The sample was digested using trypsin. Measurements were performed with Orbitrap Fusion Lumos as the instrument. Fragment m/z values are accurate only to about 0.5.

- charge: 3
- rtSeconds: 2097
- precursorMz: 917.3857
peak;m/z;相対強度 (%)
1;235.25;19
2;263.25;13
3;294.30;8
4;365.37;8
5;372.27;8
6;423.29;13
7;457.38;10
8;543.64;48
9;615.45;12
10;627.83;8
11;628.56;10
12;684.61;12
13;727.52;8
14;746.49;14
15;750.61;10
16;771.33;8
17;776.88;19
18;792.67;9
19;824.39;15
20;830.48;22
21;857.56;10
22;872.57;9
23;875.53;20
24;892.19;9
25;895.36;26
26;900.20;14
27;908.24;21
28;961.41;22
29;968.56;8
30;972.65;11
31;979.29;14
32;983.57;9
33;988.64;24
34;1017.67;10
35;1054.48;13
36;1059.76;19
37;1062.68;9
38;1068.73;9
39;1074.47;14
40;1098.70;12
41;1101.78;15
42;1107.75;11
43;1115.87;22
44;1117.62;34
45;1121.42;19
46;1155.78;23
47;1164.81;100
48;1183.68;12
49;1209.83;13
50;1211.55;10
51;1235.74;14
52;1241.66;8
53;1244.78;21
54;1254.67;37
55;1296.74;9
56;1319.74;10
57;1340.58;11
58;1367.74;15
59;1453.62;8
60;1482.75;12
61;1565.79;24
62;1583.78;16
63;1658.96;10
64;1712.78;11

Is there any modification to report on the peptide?
Yes. To be listed: carbamidomethylation on C3 and carbamidomethylation on C6.

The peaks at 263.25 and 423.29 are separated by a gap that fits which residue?
The gap equals 160.04 and corresponds to cysteine (C) with carbamidomethylation, which has a residue mass of 160.03.

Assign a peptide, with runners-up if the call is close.
1) VYC[Carbamidomethyl]PNC[Carbamidomethyl]DEETDIHEIEMSYAFK | 99%

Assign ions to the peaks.
m/z 294.30: y2+
m/z 365.37: y3+
m/z 615.45: y5+
m/z 746.49: y6+
m/z 875.53: y7+
m/z 988.64: y8+
m/z 1117.62: y9+
m/z 1254.67: y10+
m/z 627.83: y10++
m/z 1367.74: y11+
m/z 684.61: y11++
m/z 1482.75: y12+
m/z 1583.78: y13+
m/z 792.67: y13++
m/z 1712.78: y14+
m/z 979.29: y16++
m/z 1164.81: y19++
m/z 776.88: y19+++
m/z 1244.78: y20++
m/z 263.25: b2+
m/z 423.29: b3+
m/z 1068.73: b17++
m/z 1565.79: y13-H2O+
m/z 1235.74: y20-H2O++
m/z 235.25: a2+

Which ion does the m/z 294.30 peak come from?
At m/z 294.30 the ion is y2+, which denotes the last 2 residues (FK), charge 1+.

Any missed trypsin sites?
Zero.